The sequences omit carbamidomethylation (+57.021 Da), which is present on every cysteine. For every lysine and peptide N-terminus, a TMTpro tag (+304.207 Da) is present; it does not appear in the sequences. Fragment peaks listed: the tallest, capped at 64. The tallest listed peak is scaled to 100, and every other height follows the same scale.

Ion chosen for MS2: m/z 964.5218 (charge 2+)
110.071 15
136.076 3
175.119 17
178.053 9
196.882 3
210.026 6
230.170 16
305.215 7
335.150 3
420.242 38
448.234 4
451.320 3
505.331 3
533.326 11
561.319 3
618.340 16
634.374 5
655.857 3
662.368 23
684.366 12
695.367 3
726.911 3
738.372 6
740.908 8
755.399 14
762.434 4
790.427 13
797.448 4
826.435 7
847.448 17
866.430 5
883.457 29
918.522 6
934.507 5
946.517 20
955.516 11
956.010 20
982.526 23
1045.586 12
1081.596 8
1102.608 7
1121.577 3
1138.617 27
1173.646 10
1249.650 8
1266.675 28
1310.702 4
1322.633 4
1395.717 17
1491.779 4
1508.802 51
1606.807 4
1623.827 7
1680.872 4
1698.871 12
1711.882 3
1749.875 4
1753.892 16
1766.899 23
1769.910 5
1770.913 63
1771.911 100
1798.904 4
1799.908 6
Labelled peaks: y1 (175.119), y2 (335.150), y3 (448.234), y4 (561.319), y5 (618.340), y6 (755.399), y7 (826.435), y8 (883.457), y9 (982.526), y10 (1081.596), y11 (1138.617), y12 (1266.675), y13 (1395.717), y14 (1508.802), b1 (420.242), b2 (533.326), b3 (662.368), b4 (790.427), b5 (847.448), b6 (946.517), b7 (1045.586), b8 (1102.608), b9 (1173.646), b10 (1310.702), b10(2+) (655.857), b11(2+) (684.366), b12(2+) (740.908), b13(2+) (797.448), y6-NH3 (738.372), y8-NH3 (866.430), y12-NH3 (1249.650), y14-NH3 (1491.779), a2 (505.331), a3 (634.374), a4 (762.434), a6 (918.522), precursor-H2O(2+) (955.516), precursor-NH3(2+) (956.010), Imm-H (110.071), whole tag (305.215)
Top candidate: DLEQGVVGAHGLLCR (confident, 99%)
Modified residues: only the fixed ones | Calculated monoisotopic mass: 1927.0270 Da | Intensity explained: 63% | Organism: Mus musculus | Neutral mass: 1927.029 Da | Residues whose order the peaks leave open: none

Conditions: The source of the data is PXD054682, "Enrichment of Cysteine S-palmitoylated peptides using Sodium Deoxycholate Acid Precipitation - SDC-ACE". Species in the dataset: Acyrthosiphon pisum and Mus musculus. The sample: material: tissue membrane protein fraction (pooled TMT mix of six tissues); tmt channels: kidney, heart, brain, liver, brown adipose tissue, white adipose tissue (2 replicates each), tissue mixture; extract: SDC-ACE enriched de-palmitoylated peptides; method: TMTpro labelling, high pH RP fractionation, Orbitrap Exploris 480, HCD; fraction: high pH fraction 04. The proteins underwent trypsin digestion. For these spectra the fragmentation method was HCD.